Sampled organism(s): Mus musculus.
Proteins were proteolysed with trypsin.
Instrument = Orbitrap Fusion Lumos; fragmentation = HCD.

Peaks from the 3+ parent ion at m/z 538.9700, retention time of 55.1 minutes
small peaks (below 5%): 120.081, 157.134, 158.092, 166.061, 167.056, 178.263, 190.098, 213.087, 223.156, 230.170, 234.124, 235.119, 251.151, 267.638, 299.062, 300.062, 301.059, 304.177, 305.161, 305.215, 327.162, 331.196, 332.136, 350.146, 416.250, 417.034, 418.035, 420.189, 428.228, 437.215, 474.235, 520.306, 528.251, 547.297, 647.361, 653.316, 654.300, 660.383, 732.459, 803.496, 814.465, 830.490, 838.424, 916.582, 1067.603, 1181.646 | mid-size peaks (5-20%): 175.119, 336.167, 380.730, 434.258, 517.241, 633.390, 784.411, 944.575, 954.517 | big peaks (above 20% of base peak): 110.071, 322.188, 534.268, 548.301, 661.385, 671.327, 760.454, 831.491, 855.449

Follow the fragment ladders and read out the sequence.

The precursor at m/z 538.9700, charge 3+, has a neutral mass of 1613.888 Da.

Reading from the C-terminal end, the y series starts at water plus a proton (19.018):
y1 175.119: +156.101 = R
y2 322.188: +147.069 = F
y3 437.215: +115.027 = D
y4 534.268: +97.053 = P
y5 671.327: +137.059 = H
y6 784.411: +113.084 = L/I
y7 855.449: +71.038 = A
y8 954.517: +99.068 = V
y9 1067.603: +113.086 = L/I
y10 1181.646: +114.043 = N
From the end of the y ladder to the whole peptide (MH+): 433.25 = E with the terminal +304.21

The b ions, taken from the N-terminus, build up from a proton (1.007):
b1 434.258: +433.251 = E with the terminal +304.21
b2 548.301: +114.043 = N
b3 661.385: +113.084 = L/I
b4 760.454: +99.069 = V
b5 831.491: +71.037 = A
b6 944.575: +113.084 = L/I

The assignment is [TMTpro]-ENLVAIHPDFR, and calculation gives its mass as 1613.885 Da. The mass differences alone cannot distinguish L from I.

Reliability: high, 99%
Peak identities: 175.119 -> y1; 322.188 -> y2; 437.215 -> y3; 534.268 -> y4; 267.638 -> y4^2; 671.327 -> y5; 336.167 -> y5^2; 784.411 -> y6; 855.449 -> y7; 428.228 -> y7^2; 954.517 -> y8; 1067.603 -> y9; 1181.646 -> y10; 434.258 -> b1; 548.301 -> b2; 661.385 -> b3; 760.454 -> b4; 831.491 -> b5; 944.575 -> b6; 647.361 -> b9^2; 158.092 -> y1-NH3; 304.177 -> y2-H2O; 305.161 -> y2-NH3; 420.189 -> y3-NH3; 517.241 -> y4-NH3; 653.316 -> y5-H2O; 654.300 -> y5-NH3; 327.162 -> y5-H2O^2; 838.424 -> y7-NH3; 814.465 -> b5-NH3; 520.306 -> a2; 633.390 -> a3; 732.459 -> a4; 803.496 -> a5; 916.582 -> a6; 213.087 -> PD internal; 223.156 -> IH-CO internal; 235.119 -> HP internal; 251.151 -> IH internal; 350.146 -> HPD internal; 110.071 -> imm. H; 120.081 -> imm. F; 305.215 -> intact tag